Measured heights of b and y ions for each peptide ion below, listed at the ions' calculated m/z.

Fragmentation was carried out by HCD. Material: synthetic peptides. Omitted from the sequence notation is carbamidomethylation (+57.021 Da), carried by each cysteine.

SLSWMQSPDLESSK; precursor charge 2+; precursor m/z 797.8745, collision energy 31
147.113 : 267 y(1), 201.123 : 345 b(2), 234.145 : 55 y(2), 288.155 : 298 b(3), 321.177 : 278 y(3), 450.219 : 208 y(4), 474.235 : 104 b(4), 563.304 : 340 y(5), 775.383 : 834 y(7), 862.415 : 1000 y(8),
990.474 : 539 y(9), 1121.514 : 766 y(10), 1394.626 : 180 y(12)

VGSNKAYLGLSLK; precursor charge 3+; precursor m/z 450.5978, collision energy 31
147.113 : 863 y(1), 157.097 : 256 b(2), 260.197 : 409 y(2), 347.229 : 476 y(3), 460.313 : 142 y(4), 496.811 : 134 y(9)(2+), 517.334 : 942 y(5), 553.832 : 149 y(10)(2+), 557.304 : 126 b(6), 597.348 : 108 y(11)(2+),
625.859 : 967 y(12)(2+), 630.419 : 565 y(6), 720.367 : 177 b(7), 793.482 : 658 y(7), 864.519 : 1000 y(8), 992.614 : 96 y(9)

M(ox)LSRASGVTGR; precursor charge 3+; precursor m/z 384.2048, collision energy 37
167.098 : 33 y(3)(2+), 175.119 : 579 y(1), 232.140 : 295 y(2), 252.634 : 14 b(4)(2+), 333.188 : 1000 y(3), 402.228 : 63 y(8)(2+), 432.257 : 156 y(4), 445.744 : 783 y(9)(2+), 489.278 : 428 y(5), 502.286 : 302 y(10)(2+),
504.260 : 16 b(4), 576.310 : 502 y(6), 647.347 : 523 y(7), 719.350 : 22 b(7)

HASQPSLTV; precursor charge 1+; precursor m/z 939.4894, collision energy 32
209.103 : 1000 b(2), 296.135 : 308 b(3), 424.194 : 964 b(4), 516.303 : 526 y(5), 608.279 : 102 b(6), 721.363 : 211 b(7), 822.410 : 148 b(8)